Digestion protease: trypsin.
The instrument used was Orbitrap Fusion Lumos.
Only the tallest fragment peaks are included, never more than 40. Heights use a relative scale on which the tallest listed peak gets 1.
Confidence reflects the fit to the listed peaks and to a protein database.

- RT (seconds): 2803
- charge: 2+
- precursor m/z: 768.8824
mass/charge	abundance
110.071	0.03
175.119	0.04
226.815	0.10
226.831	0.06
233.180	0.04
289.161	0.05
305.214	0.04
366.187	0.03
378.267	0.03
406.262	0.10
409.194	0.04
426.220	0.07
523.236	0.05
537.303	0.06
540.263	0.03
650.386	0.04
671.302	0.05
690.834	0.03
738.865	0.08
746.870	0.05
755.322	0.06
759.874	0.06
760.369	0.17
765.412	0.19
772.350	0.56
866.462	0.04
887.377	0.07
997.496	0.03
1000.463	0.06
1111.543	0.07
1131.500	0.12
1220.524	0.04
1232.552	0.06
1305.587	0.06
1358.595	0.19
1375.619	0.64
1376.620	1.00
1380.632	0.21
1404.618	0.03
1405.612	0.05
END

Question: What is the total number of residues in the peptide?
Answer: Number of residues: 11.

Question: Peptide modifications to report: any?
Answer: Yes, modified as follows: a TMTpro tag on the N-terminus.

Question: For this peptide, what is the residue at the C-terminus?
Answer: Arginine (R)

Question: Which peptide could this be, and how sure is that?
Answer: (tmtpro)-TMLDTMNHGGR [confident, 99%]

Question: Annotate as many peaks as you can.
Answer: {"immonium H": 110.071, "y1": 175.119, "y3": 289.161, "whole tag": 305.214, "a1": 378.267, "b1": 406.262, "y4-NH3": 409.194, "y4": 426.220, "y5-NH3": 523.236, "b2": 537.303, "y5": 540.263, "b3": 650.386, "y6": 671.302, "y7-NH3": 755.322, "p-H2O^2+": 759.874, "p-NH3^2+": 760.369, "b4": 765.412, "y7": 772.350, "b5": 866.462, "y8": 887.377, "b6": 997.496, "y9": 1000.463, "b7": 1111.543, "y10": 1131.500}

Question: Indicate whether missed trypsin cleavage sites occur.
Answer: No, none.

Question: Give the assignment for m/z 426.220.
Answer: The ion y4 accounts for m/z 426.220: the last 4 residues (HGGR), charge 1+.

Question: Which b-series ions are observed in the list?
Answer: b1, b2, b3, b4, b5, b6 and b7.

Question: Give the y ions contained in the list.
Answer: y1, y3, y4, y5, y6, y7, y8, y9 and y10.